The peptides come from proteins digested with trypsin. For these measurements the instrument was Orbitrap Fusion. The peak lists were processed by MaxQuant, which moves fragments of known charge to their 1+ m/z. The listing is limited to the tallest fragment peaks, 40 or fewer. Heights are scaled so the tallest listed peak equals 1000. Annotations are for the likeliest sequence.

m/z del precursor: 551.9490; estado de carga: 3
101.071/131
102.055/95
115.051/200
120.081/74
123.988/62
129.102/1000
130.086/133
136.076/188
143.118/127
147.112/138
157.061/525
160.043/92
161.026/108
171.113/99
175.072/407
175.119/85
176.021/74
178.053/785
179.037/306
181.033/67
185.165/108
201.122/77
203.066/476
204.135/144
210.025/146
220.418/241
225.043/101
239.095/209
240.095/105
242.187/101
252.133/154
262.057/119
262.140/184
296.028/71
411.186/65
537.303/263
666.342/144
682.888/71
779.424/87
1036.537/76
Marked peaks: 147.112 is y1 +K, 262.140 is y2 +D, 537.303 is y4 +FK, 666.342 is y5 +E, 779.424 is y6 +L, 1036.537 is y8 +QE, 682.888 is y11(2+) +SLK, 203.066 is b2 +SD, 129.102 is y1-H2O, 130.086 is y1-NH3, 175.072 is a2, 101.071 is imm(Q), 102.055 is imm(E), 120.081 is imm(F)
Rank 1: SDSSLKQELEFKDK, secure, 99%
Mods: none
Calculated mass: 1652.8257 Da
Mass error: -0.3 ppm
Order taken from the database: S1-D2, S4-K6, Q7-E8, F11-K12